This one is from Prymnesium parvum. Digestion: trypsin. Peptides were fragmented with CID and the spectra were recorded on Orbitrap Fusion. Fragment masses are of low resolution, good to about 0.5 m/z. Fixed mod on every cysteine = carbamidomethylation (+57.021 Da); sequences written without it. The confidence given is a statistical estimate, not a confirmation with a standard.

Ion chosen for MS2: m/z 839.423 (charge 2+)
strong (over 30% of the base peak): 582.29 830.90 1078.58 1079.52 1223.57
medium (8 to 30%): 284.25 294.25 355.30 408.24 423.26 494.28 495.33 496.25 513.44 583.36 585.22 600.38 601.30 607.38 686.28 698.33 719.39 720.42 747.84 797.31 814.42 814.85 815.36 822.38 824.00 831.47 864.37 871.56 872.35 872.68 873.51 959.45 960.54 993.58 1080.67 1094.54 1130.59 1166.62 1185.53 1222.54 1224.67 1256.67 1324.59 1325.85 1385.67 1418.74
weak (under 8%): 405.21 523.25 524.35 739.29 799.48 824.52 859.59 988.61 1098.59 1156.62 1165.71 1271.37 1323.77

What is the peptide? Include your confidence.
AIVATGSPFDPVDFGGK
Reliability: 99%

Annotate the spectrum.
830.90: p-H2O^2+ | 1078.58: y10 | 582.29: b7-H2O | 600.38: b7 | 719.39: y7 | 1222.54: y12 | 583.36: b7-H2O M+1 | 408.24: y4 | 959.45: b10 | 513.44: b6 | 355.30: b4 | 284.25: b3 | 523.25: y5 | 1165.71: y11 | 1323.77: y13